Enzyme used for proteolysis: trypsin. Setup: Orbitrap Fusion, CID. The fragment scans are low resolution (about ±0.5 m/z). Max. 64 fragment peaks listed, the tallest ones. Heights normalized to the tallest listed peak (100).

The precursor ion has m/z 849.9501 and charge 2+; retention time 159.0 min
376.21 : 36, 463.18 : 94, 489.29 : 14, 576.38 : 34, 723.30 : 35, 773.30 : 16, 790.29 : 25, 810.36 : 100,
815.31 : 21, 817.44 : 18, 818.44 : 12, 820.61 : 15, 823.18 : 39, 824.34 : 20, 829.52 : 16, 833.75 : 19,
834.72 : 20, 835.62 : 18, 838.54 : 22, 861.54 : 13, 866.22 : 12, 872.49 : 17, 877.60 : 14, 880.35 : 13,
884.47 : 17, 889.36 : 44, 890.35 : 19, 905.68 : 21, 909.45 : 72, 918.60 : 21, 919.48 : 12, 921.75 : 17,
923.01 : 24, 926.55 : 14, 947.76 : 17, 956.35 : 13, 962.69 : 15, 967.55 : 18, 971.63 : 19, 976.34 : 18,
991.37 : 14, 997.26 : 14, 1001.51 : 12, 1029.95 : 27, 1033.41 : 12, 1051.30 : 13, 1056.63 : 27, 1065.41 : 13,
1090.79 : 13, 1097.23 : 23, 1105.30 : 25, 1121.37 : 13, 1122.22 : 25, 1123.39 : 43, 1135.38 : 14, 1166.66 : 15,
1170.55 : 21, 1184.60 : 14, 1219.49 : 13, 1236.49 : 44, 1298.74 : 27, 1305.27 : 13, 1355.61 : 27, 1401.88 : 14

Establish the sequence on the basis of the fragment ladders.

The neutral mass is 1697.886 Da for the 2+ precursor at m/z 849.9501.

For the y series, read from the C-terminus and start from water plus a proton (19.018):
y1 376.21: +357.19 = K(+229.16)
y2 463.18: +86.97 = S
y3 576.38: +113.20 = L/I
y4 723.30: +146.92 = F
y5 810.36: +87.06 = S
y6 909.45: +99.09 = V
y7 1056.63: +147.18 = F
y8 1170.55: +113.92 = N
y9 1298.74: +128.19 = Q
Last y -> MH+ (whole peptide): 400.15 = residues left unassigned

b series (read from the N-terminus; start 1.007, a proton):
b 790.29: +789.28 = residues left unassigned
b 889.36: +99.07 = V
b 976.34: +86.98 = S
b 1123.39: +147.05 = F
b 1236.49: +113.10 = L/I
From the final b ion to the full peptide (MH+, water subtracted): 444.39 = possibly K(+229.16) + S (order not shown)

Sequence with mass gaps: <400.15>QNFVSFLSK(tmt). Each L may be isoleucine.

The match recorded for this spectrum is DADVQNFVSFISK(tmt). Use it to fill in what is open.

DADV weighs 400.159, for the gap of 400.15.
Whole peptide: calculated 1697.883 Da, measured 1697.886.

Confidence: confident
Peak labels:
mz,ion
376.21,y1
463.18,y2
576.38,y3
723.30,y4
773.30,b7-NH3
790.29,b7
810.36,y5
889.36,b8
890.35,b8 M+1
909.45,y6
976.34,b9
1056.63,y7
1123.39,b10
1170.55,y8
1219.49,b11-NH3
1236.49,b11
1298.74,y9